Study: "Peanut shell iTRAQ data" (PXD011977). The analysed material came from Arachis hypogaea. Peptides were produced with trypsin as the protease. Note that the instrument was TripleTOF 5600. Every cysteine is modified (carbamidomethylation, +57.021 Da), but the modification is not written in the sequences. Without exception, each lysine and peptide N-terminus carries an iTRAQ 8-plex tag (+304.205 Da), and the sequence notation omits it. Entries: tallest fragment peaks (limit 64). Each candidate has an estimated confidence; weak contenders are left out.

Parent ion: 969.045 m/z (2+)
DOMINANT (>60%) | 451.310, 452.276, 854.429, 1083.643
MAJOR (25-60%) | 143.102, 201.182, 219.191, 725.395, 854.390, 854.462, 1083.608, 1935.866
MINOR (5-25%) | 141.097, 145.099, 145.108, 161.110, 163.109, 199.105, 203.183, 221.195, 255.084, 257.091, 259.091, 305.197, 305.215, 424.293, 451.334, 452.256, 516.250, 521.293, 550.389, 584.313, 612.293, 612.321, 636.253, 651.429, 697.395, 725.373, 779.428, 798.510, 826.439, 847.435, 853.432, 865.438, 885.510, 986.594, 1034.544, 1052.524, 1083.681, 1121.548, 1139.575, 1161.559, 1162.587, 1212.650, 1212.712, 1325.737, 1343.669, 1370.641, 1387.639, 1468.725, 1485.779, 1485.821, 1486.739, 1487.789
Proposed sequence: FCLEPTSFTVK [very high]
Mods: only the fixed ones | Molecular formula: C75[13C]14H141N19[15N]2O24S | Intensity explained: 48% | Bonds covered: 10 of 10 | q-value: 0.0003 | Measured neutral mass: 1936.075 Da | Order not fixed by the main ion series: none
Annotation: {"internal PT": 199.11, "a1": 424.29, "y1": 451.31, "b1": 452.28, "y2": 550.39, "a2": 584.31, "b2": 612.32, "y3": 651.43, "a3": 697.40, "b3": 725.40, "y4": 798.51, "a4": 826.44, "b4": 854.43, "y5": 885.51, "y6": 986.59, "b6-H2O": 1034.54, "b6": 1052.52, "y7": 1083.64, "b7-H2O": 1121.55, "b7": 1139.58, "y8": 1212.65, "y9": 1325.74, "b10-H2O": 1468.73, "y10": 1485.78, "b10": 1486.74}